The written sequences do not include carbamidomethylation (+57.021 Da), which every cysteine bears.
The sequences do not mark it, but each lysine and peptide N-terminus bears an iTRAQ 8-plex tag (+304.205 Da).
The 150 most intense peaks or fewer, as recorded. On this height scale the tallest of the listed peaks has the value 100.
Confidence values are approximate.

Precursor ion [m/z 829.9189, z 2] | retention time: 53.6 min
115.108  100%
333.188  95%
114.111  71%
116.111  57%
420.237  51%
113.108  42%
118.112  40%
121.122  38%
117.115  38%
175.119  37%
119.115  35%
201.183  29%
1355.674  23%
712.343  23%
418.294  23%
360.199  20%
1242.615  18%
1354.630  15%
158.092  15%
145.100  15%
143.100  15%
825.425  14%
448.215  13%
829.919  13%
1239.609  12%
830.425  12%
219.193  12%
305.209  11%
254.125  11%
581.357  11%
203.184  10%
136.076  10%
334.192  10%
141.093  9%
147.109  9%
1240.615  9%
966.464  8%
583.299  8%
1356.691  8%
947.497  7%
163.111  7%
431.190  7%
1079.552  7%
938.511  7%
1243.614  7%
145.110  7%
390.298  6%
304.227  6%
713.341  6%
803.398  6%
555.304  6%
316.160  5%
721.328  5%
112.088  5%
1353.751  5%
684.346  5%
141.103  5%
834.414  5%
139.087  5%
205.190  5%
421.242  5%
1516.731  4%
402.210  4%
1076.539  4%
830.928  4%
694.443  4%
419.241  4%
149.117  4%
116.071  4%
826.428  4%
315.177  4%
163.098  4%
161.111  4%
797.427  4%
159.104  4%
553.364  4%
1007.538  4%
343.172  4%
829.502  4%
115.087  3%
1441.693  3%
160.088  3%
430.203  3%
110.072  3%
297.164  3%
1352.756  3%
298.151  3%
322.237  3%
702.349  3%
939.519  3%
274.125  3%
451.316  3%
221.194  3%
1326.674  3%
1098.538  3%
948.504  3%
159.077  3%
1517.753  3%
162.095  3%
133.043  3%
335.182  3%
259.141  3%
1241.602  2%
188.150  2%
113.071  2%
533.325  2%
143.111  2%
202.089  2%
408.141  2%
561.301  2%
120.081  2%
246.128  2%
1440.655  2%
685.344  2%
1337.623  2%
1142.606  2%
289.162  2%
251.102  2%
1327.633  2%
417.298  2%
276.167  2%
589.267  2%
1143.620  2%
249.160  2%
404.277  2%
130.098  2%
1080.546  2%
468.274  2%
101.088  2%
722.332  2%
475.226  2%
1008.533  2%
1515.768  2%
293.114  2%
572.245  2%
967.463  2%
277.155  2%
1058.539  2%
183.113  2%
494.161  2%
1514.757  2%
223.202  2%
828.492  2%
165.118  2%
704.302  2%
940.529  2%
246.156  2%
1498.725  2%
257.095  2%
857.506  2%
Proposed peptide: DYELLCLDGTR
Confidence: secure, 99%
Modifications: only the fixed ones; Molecular formula: C64[13C]7H115N18[15N]O24S; Monoisotopic mass: 1657.8288 Da; Mass error: -3.4 ppm; Explained intensity: 63%; Bond coverage: 10 of 10; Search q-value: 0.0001; From protein: Serotransferrin (TF, P02787); Position in protein: 577-587
Interpreted peaks:
112.09,imm(R-NH3)
113.11,reporter ion
114.11,reporter ion
115.11,reporter ion
116.11,reporter ion
117.12,reporter ion
118.11,reporter ion
119.12,reporter ion
121.12,reporter ion
133.04,imm(C(cam))
136.08,imm(Y)
158.09,y1-NH3
159.08,internal GT
175.12,y1
259.14,y2-NH3
276.17,y2
293.11,internal YE
315.18,y3-H2O
316.16,y3-NH3
333.19,y3
334.19,y3 13C
420.24,b1
421.24,b1 13C
430.20,y4-H2O
431.19,y4-NH3
448.22,y4
555.30,a2
561.30,y5
583.30,b2
684.35,a3
685.34,a3 13C
704.30,y6-NH3
712.34,b3
713.34,b3 13C
721.33,y6
722.33,y6 13C
825.43,b4
826.43,b4 13C
829.92,p++
830.43,p++ 13C
830.93,p++ 13C2
834.41,y7
938.51,b5
939.52,b5 13C
940.53,b5 13C2
947.50,y8
948.50,y8 13C
1058.54,y9-H2O
1076.54,y9
1098.54,b6
1239.61,y10
1240.62,y10 13C
1326.67,b8
Likely interfering peptide: IYLYTLNDNAR, 2+, precursor 830.45. Ions: y2 246.16, y3 360.20, y4 475.23, b2 581.36, y5 589.27, b3 694.44, y6 702.35, y7 803.40, b4 857.51, y8 966.46, y9 1079.55, y10 1242.62

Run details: Sample source (organism): Homo sapiens. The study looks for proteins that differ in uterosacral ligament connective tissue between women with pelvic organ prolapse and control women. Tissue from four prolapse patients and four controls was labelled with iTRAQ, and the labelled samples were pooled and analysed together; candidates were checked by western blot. Enzyme used for proteolysis: trypsin. Instrument: Q Exactive.